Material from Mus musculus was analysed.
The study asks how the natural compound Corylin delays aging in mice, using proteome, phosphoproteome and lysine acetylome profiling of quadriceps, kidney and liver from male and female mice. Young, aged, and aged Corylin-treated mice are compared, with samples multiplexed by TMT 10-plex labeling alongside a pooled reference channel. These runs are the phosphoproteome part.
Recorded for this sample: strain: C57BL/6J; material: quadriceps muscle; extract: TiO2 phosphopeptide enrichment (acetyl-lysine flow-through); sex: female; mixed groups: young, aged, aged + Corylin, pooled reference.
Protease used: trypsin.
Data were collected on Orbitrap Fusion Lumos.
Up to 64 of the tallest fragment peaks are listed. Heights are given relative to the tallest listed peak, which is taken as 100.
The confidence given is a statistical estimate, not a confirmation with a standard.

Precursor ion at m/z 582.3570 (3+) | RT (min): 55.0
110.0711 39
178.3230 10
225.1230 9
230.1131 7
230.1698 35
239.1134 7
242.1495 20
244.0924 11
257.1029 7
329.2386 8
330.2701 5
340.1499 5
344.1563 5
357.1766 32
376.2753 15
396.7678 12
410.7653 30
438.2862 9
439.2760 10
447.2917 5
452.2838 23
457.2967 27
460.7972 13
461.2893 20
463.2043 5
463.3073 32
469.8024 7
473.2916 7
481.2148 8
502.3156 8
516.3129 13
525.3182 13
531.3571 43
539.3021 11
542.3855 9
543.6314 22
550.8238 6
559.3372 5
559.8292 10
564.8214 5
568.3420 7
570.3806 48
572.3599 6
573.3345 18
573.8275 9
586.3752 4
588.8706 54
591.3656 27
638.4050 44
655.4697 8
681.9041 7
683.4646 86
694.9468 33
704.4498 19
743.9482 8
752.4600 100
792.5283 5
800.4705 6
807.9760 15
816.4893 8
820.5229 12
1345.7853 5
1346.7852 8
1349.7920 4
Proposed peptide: LQDLVDK(tmt)LQSK(tmt) (near certain)
Mods: a TMT 6/10/11-plex tag on K7 and a TMT 6/10/11-plex tag on K11
Chemical formula: C72[13C]8H139N17[15N]2O23
Intensity explained: 47%
Cleavages seen: 10 of 10
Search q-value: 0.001
Organism: Mus musculus
Neutral mass: 1744.049 Da
Stretches of unproven order: none
Ion assignments:
b2-17 225.1230
whole tag 230.1698
b2 242.1495
QD internal 244.0924
b3-17 340.1499
b3 357.1766
y1 376.2753
y2 463.3073
DK(tmt) internal 473.2916
y5(2+) 531.3571
VDK(tmt) internal 572.3599
DK(tmt)L internal 586.3752
y6(2+) 588.8706
y3 591.3656
y7(2+) 638.4050
y8(2+) 694.9468
y4 704.4498
y9-17(2+) 743.9482
y9(2+) 752.4600
y10-17(2+) 807.9760
y10(2+) 816.4893